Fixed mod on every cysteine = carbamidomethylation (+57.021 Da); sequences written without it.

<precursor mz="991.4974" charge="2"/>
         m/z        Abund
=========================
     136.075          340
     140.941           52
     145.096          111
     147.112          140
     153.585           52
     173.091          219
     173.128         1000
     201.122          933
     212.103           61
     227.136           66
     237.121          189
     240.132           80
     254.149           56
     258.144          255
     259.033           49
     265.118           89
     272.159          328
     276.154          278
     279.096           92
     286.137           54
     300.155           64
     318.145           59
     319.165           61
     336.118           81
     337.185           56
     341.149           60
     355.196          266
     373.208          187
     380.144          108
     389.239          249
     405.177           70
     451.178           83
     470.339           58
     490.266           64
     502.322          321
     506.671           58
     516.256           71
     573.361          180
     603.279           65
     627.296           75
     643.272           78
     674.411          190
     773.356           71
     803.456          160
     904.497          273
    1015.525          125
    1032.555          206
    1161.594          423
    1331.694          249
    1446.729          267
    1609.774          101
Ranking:
1. SIATYDGLEQTETALIEK	99%
Formula: C86H140N20O33 | Theoretical neutral mass: 1980.9892 Da | Mass error: -4.5 ppm | Bond coverage: 15 of 17 | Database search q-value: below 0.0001 | Precursor neutral mass: 1980.980 Da | Residues whose order the peaks leave open: S1-I2, G7-L8
Interpreted peaks: 173.128 -> a2, 201.122 -> b2, 1161.594 -> y10, 136.075 -> Imm-Y, 272.159 -> b3, 502.322 -> y4, 276.154 -> y2, 904.497 -> y8, 1446.729 -> y13, 355.196 -> b4-H2O, 258.144 -> y2-H2O, 1331.694 -> y12, 389.239 -> y3, 173.091 -> internal AT, 1032.555 -> y9, 674.411 -> y6, 237.121 -> internal TY-CO, 373.208 -> b4, 573.361 -> y5, 803.456 -> y7, 147.112 -> y1, 1015.525 -> y9-NH3, 145.096 -> internal AT-CO, 380.144 -> internal TYD, 1609.774 -> y14, 279.096 -> internal YD, 265.118 -> internal TY, 451.178 -> internal ATYD, 336.118 -> internal YDG, 300.155 -> internal GLE, 254.149 -> b3-H2O, 286.137 -> internal DGL

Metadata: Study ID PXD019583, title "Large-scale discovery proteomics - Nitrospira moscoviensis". Source organism: Nitrospira moscoviensis. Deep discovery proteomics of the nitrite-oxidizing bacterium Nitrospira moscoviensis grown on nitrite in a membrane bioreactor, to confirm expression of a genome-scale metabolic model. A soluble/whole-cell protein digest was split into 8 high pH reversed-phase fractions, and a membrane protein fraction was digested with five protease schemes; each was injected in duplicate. Sample details: run type: fraction series; strain: M-1; genome: NZ_CP011801.1; material: cells; medium: NOB mineral salts medium with nitrite; setting: membrane bioreactor, steady state; extract: soluble protein fraction, high pH reversed-phase fractionated; fraction: high pH fraction 8. The enzyme used for digestion was trypsin. Note that the instrument was Q Exactive.